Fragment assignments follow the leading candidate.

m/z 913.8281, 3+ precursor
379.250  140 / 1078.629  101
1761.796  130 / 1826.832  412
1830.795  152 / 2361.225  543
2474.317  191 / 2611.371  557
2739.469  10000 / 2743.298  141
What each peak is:
2739.469  precursor
2611.371  y22
2361.225  y20
2474.317  y21
379.250  b3
Likeliest peptide: KHLPESLK[hydroxyisobutyryl]VYGTVFHINQGNPFK - 0.25; KHLPESLKVYGTVFHINQGNPFK[hydroxyisobutyryl] - 0.05; another sequence or form - 0.70
Measured neutral mass: 2738.462 Da

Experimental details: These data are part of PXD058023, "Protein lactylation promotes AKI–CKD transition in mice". Source organism: Mus musculus. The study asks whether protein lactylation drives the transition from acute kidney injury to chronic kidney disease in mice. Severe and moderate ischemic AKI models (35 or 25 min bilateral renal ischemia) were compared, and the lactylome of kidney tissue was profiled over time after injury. Conditions of this sample: material: kidney. The protease here was trypsin. Acquisition was done on timsTOF Pro. Fragment peaks have been charge-reduced to 1+ wherever their charge could be determined.